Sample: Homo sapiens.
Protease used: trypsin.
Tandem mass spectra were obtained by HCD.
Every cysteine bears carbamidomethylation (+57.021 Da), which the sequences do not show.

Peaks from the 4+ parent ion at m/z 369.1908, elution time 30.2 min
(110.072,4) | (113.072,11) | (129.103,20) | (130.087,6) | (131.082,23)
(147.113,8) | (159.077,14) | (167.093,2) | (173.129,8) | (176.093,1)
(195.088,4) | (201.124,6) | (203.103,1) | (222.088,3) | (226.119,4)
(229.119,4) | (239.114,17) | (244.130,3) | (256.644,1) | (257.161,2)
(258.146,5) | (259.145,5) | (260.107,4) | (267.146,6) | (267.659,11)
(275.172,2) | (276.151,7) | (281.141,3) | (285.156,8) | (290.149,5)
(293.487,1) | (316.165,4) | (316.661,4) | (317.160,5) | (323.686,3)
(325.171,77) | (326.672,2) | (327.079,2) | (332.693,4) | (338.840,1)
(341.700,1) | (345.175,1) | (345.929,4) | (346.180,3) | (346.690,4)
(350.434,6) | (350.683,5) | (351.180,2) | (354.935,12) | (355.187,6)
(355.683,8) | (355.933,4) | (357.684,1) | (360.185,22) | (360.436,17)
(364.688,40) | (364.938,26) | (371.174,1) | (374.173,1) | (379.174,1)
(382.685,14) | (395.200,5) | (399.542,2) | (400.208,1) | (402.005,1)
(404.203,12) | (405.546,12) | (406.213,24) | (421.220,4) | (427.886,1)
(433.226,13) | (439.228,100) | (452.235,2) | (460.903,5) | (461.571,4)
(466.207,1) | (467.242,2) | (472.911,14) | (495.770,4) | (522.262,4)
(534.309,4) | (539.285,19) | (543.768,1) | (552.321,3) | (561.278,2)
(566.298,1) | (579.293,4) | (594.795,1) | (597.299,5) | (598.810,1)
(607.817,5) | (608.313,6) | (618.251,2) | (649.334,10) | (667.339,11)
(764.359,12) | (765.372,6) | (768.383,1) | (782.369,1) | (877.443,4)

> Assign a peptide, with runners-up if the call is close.
  GTTHSLLDDKMQK - firm

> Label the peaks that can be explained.
y7^2+ 439.23
y5^2+ 325.17
prec-H2O^4+ 364.69
prec-NH3^4+ 364.94
y3 406.21
a2 131.08
y1-H2O 129.10
y9^2+ 539.29
internal TH 239.11
y6^2+ 382.69
y12^3+ 472.91
b2 159.08
y12^4+ 354.94
y10^3+ 405.55
y6 764.36
b8-H2O^2+ 404.20
y4^2+ 267.66
y5 649.33
y1 147.11
internal SL-CO 173.13
internal SL 201.12
y12^4+ M+1 355.19
y10^2+ M+1 608.31
y1-NH3 130.09
b6 597.30
y4-NH3^2+ 259.15
b6-H2O^2+ 290.15
y2-NH3 258.15
y10^2+ 607.82
internal LD 229.12
y5-NH3^2+ 316.66
y7 877.44
y5-H2O^2+ 316.17
y8^2+ 495.77
internal MQ 260.11
b6-H2O 579.29
imm. H 110.07
b7-H2O^2+ 346.69
y4 534.31
internal DK 244.13
y2-H2O 257.16
y2 275.17
b5-H2O 466.21
y6-NH3^2+ 374.17
internal TT 203.10
b4-H2O 379.17
y10-H2O^2+ 598.81